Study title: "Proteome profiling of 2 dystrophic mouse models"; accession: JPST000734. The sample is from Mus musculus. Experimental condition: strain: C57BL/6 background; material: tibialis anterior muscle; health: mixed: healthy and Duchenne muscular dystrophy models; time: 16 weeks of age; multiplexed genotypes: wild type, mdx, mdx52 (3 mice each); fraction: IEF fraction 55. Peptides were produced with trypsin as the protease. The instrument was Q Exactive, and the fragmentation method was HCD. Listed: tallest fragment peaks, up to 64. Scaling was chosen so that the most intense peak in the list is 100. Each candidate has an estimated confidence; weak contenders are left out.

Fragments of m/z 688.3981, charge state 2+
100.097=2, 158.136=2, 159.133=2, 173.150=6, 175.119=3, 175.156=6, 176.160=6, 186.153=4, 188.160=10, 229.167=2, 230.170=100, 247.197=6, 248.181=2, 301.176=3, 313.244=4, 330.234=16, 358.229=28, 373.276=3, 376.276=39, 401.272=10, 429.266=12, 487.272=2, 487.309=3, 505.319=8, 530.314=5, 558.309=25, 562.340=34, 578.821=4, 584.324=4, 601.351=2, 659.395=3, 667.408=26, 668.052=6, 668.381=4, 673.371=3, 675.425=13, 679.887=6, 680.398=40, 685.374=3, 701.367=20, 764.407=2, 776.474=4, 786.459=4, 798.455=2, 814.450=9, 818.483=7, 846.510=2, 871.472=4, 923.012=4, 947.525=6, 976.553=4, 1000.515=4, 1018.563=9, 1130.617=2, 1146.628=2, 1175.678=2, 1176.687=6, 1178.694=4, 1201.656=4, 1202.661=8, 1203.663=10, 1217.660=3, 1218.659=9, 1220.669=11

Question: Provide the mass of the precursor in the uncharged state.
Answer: 1374.782 Da, which is the difference m/z − 1.00728 multiplied by 2.

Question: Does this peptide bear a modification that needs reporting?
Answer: Yes; a TMT 6/10/11-plex tag on the N-terminus, methylation on E4 and a TMT 6/10/11-plex tag on K8.

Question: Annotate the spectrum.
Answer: y1 +K(+229.16) = 376.276, y2 +E = 505.319, y3 +G = 562.340, y4 +I = 675.425, y5 +E(+14.02) = 818.483, y6 +E = 947.525, y7 +A = 1018.563, b1 +(+229.16)-Q = 358.229, b2 +A = 429.266, b3 +E = 558.309, b4 +E(+14.02) = 701.367, b5 +I = 814.450, b6 +G = 871.472, b7 +E = 1000.515, y2-H2O = 487.309, a1 = 330.234, a2 = 401.272, a3 = 530.314, a4 = 673.371, a5 = 786.459, parent-NH3^2 = 679.887, tag ion = 230.170

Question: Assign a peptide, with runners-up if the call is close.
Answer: (+229.16)-QAEE(+14.02)IGEK(+229.16) (90%)

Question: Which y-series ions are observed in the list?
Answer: y1, y2, y3, y4, y5, y6 and y7.

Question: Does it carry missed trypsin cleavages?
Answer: Count: 0.